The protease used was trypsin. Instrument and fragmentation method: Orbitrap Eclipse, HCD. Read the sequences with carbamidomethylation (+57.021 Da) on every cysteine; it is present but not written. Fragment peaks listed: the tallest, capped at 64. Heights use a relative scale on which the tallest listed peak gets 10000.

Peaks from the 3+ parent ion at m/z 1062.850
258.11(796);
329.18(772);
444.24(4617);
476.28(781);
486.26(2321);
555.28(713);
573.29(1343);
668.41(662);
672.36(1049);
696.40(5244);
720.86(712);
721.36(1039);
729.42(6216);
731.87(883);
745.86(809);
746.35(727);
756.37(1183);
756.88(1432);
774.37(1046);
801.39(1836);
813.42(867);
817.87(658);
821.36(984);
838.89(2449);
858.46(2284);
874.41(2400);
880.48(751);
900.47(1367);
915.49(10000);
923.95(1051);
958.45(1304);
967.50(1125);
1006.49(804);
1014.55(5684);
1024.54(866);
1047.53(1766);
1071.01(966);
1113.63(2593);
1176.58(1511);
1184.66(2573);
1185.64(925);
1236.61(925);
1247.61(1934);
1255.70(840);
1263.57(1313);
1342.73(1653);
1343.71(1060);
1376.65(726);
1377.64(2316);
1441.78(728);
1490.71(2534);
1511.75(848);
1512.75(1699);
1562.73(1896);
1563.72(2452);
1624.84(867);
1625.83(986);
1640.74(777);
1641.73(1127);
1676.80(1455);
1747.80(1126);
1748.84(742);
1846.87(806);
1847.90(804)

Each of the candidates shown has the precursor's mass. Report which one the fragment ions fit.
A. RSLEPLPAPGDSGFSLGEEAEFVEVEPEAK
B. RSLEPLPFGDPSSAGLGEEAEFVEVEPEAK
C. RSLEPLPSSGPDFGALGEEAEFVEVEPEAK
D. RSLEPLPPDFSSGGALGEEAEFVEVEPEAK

RSLEPLPSSGPDFGALGEEAEFVEVEPEAK, candidate C.

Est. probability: 99%
Fragment assignments: 329.18 y3-H2O, 444.24 y4, 486.26 b4, 555.28 y5-H2O, 573.29 y5, 668.41 a6, 672.36 y6, 696.40 b6, 720.86 b14++, 721.36 b14++ 13C, 756.37 b15++, 756.88 b15++ 13C, 801.39 y7, 880.48 b8, 900.47 y8, 1024.54 b10, 1047.53 y9, 1176.58 y10, 1236.61 b12, 1247.61 y11, 1376.65 y12, 1511.75 b15, 1562.73 y14, 1563.72 y14 13C, 1624.84 b16